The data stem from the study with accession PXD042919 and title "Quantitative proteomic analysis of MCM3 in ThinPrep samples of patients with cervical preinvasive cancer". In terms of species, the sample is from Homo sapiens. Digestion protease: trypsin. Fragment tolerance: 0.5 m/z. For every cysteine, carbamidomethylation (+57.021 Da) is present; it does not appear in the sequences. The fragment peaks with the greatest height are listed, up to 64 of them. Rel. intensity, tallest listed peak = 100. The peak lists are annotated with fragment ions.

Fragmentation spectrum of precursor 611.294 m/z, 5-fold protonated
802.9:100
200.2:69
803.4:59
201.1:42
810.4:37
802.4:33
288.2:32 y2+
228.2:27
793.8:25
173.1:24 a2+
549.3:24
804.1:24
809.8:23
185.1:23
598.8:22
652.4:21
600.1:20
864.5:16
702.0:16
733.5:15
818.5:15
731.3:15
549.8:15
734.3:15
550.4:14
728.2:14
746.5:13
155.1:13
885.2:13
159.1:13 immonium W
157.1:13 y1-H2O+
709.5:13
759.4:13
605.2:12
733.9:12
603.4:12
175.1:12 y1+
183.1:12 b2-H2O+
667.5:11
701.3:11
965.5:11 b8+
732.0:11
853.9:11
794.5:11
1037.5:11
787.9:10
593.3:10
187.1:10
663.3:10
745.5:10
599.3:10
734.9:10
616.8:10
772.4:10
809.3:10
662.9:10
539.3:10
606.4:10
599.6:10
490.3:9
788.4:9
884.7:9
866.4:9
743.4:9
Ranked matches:
#1 AEAESWYQTKYEELQVTAGRHGDDLR, probability 0.90
PTMs: none | Explained intensity: 10% | Bond coverage: 3 of 25 | Order taken from the database: A1-Q8, T9-D24